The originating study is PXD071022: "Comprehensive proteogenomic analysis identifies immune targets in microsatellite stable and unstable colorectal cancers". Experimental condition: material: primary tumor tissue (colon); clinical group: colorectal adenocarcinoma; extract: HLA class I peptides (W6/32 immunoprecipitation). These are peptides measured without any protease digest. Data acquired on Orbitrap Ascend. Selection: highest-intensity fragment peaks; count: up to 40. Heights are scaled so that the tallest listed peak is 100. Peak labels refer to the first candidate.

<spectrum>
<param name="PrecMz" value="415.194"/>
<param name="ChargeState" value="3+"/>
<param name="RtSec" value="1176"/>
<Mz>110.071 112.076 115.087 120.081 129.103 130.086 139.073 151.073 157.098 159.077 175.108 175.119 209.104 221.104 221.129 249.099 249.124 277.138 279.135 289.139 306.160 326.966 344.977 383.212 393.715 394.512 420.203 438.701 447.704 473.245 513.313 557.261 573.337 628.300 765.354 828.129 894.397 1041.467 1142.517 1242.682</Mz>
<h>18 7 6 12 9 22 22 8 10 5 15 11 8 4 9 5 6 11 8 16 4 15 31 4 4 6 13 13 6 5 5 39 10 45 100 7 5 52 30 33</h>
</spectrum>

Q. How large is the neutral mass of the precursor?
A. 1242.560 Da, which is the difference m/z − 1.00728 multiplied by 3.

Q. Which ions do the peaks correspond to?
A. y_1+ (175.119) | y_2+ (306.160) | y_3+ (420.203) | y_4+ (557.261) | y_4++ (279.135) | y_5+ (628.300) | y_6+ (765.354) | y_7+ (894.397) | y_7++ (447.704) | y_8+ (1041.467) | y_9+ (1142.517) | y_7-H2O++ (438.701) | a_2+ (175.108) | internal HA (209.104) | internal TF-CO (221.129) | internal TF (249.124) | imm. H (110.071) | imm. F (120.081)

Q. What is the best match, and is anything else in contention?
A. TTFEHAHNMR (near certain)

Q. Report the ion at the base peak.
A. m/z 765.354 is labelled y_6+, which refers to the last 6 residues (HAHNMR), charge 1+.

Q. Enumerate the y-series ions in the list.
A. y1, y2, y3, y4, y5, y6, y7, y8 and y9.

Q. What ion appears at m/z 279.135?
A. m/z 279.135, ion y_4++, the last 4 residues (HNMR), charge 2+.

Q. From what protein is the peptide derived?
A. Elongation factor 2 (EEF2, P13639), residues 486 to 495.